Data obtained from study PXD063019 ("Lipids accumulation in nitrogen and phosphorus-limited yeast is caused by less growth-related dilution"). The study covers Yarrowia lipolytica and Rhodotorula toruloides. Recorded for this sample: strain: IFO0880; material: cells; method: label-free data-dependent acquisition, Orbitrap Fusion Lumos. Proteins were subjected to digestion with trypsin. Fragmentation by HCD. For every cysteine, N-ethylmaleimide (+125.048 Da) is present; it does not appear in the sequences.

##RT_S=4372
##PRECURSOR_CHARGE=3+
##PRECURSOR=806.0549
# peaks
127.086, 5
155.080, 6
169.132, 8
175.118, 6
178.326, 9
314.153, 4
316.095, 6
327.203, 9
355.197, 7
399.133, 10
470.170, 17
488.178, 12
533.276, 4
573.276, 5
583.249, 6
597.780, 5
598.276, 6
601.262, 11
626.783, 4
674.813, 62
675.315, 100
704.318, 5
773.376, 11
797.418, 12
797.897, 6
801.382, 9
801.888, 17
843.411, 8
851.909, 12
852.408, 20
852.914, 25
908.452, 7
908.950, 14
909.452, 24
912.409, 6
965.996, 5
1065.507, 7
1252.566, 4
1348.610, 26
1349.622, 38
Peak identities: y1 175.118, y5 704.318, y7 912.409, y10++ 597.780, y12 1348.610, y12++ 674.813, y15++ 801.382, y16++ 851.909, y17++ 908.452, b2 316.095, b4 488.178, b5 601.262, b3-H2O 399.133, b4-H2O 470.170, b5-H2O 583.249, TGPV internal 355.197, y12++ iso1 675.315, y16++ iso1 852.408, y16++ iso2 852.914, y12 iso1 1349.622
Hits: {"SCTAIITGPVPGPGQAHGCPFR": "probable, 90%"}
Modifications: only the fixed ones
Error: -1.4 ppm
Neutral mass: 2415.143 Da
Order taken from the database: S1-C2, T3-A4, G8-V10, P11-G12, P13-Q15, A16-H17, G18-F21